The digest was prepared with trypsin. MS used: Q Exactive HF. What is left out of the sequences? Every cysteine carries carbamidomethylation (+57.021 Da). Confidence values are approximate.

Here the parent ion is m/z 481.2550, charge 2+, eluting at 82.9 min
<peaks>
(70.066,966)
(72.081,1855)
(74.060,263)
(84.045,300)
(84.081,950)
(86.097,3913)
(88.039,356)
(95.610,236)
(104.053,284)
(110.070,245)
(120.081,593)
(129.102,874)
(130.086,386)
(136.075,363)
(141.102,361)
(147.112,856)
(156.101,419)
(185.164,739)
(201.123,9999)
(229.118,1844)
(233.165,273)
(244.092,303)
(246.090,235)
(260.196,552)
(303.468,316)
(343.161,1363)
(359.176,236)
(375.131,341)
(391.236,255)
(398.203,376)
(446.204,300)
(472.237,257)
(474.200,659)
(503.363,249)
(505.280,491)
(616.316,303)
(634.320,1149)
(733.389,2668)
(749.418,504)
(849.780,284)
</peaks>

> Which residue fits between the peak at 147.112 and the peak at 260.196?
The spacing comes out at 113.084. That corresponds to leucine or isoleucine (L/I), residue mass 113.084.

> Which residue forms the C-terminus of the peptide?
K (lysine).

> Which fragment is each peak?
ion	m/z
y(1) +K	147.11
y(2) +I	260.20
y(3) +M	391.24
y(4) +N	505.28
y(5) +E	634.32
y(6) +V	733.39
b(2) +DI	229.12
y(1)-H2O	129.10
y(1)-NH3	130.09
y(5)-H2O	616.32
a(1)	88.04
a(2)	201.12
internal EN	244.09
internal NM	246.09
internal VEN	343.16
internal NMI	359.18
internal ENM	375.13
internal VENM	474.20
imm. V	72.08
imm. E-H2O	84.05
imm. K-NH3	84.08
imm. L/I	86.10
imm. M	104.05

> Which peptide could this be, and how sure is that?
DIVENMIK (0.99)

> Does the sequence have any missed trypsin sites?
Missed sites: 0.

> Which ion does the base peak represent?
The annotation at m/z 201.123 is a(2), which stands for the first 2 residues (DI), charge 1+, minus CO.